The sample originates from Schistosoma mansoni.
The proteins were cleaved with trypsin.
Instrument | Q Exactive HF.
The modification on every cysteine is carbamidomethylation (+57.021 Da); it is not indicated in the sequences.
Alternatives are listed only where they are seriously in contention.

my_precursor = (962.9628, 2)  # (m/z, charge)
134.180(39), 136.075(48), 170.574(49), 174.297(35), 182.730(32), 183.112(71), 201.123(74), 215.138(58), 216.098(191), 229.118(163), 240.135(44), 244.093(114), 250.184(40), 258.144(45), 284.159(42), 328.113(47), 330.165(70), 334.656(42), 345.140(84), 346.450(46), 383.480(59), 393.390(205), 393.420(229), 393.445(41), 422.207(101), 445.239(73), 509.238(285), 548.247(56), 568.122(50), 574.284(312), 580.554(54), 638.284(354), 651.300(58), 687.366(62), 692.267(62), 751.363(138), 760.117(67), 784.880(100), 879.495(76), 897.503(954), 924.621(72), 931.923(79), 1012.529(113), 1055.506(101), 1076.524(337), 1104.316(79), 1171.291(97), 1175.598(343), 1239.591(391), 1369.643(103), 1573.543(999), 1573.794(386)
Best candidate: LDITNEYDPLIESM[+15.9949]QK
Estimated probability: 90%
Other possibilities: n/a
Molecular formula: C83H133N19O31S
Calculated mass: 1923.9136 Da
Error: -1.3 ppm
Matched intensity: 51%
Backbone bonds with an ion: 7 of 15
Peak assignments: 136.08 imm(Y); 201.12 a2+; 229.12 b2+; 258.14 y2-NH3+; 330.17 int DIT; 345.14 int TNE; 422.21 y3+; 445.24 y4-CH4SO+; 509.24 y4+; 574.28 y5-CH4SO+; 638.28 y5+; 687.37 y6-CH4SO+; 751.36 y6+; 897.50 y8-CH4SO+; 1012.53 y9-CH4SO+; 1076.52 y9+; 1175.60 y10-CH4SO+; 1239.59 y10+